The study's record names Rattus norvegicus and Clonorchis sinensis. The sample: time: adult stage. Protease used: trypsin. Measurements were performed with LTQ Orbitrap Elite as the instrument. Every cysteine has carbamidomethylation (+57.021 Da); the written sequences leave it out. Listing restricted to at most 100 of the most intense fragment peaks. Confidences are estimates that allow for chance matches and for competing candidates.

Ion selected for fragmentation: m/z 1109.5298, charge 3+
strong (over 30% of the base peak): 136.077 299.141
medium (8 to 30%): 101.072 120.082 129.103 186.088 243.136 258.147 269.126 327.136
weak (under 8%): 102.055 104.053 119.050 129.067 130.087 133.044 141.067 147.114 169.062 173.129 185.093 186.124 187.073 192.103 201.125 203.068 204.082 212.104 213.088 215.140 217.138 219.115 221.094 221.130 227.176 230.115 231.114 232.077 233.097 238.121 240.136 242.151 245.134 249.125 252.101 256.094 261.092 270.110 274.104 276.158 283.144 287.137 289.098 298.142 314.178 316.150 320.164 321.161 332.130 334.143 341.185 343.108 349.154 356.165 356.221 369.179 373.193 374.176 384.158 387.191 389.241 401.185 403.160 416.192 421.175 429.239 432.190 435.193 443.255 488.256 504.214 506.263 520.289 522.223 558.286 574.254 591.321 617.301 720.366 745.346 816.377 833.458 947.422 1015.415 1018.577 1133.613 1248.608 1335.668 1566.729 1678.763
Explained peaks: 147.11 [y1]; 276.16 [y2]; 389.24 [y3]; 520.29 [y4]; 591.32 [y5]; 720.37 [y6]; 833.46 [y7]; 1018.58 [y9]; 1133.61 [y10]; 1248.61 [y11]; 1335.67 [y12]; 1566.73 [y14]; 327.14 [b2]; 384.16 [b3]; 129.10 [y1-18]; 130.09 [y1-17]; 258.15 [y2-18]; 558.29 [y10-18^2+]; 1015.42 [b9-18]; 299.14 [a2]; 356.17 [a3]; 173.13 [int. SI-28]; 186.09 [int. GQ]; 186.12 [int. GK]; 187.07 [int. AD]; 201.13 [int. SI]; 203.07 [int. DS]; 204.08 [int. CA-28]; 212.10 [int. QT-18]; 215.14 [int. LE-28]; 217.14 [int. ML-28]; 219.12 [int. FA]; 221.09 [int. YG]; 221.13 [int. TF-28]; 227.18 [int. IL]; 230.12 [int. QT]; 231.11 [int. TF-18]; 232.08 [int. CA]; 233.10 [int. EM-28]; 242.15 [int. LQ]; 243.14 [int. LE]; 245.13 [int. ML]; 249.13 [int. TF]; 256.09 [int. ADS-18]; 261.09 [int. EM]; 269.13 [int. GQT-18]; 274.10 [int. ADS]; 287.14 [int. GQT]; 289.10 [int. QC]; 320.16 [int. TFA]; 332.13 [int. EAM]; 334.14 [int. FAD]; 349.15 [int. YGQ]; 356.22 [int. ILE]; 373.19 [int. MLQ]; 374.18 [int. LEM]; 387.19 [int. ADSI]; 421.18 [int. FADS]; 429.24 [int. DSIL]; 435.19 [int. TFAD]; 443.26 [int. SILE]; 101.07 [imm. Q]; 102.06 [imm. E]; 104.05 [imm. M]; 120.08 [imm. F]; 133.04 [imm. C(cam)]; 136.08 [imm. Y]
Likeliest peptide: YYGQTFADSILEMLQCASDDGKLEAMLEK [0.90]
Modifications: only the fixed ones | Chemical formula: C144H224N34O50S3 | Precursor error: +14.5 ppm | Matched intensity: 82% | Backbone bonds with an ion: 14 of 28 | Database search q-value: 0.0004 | Precursor neutral mass: 3325.568 Da | Order not fixed by the main ion series: Q4-Q15, C16-A17, G21-K22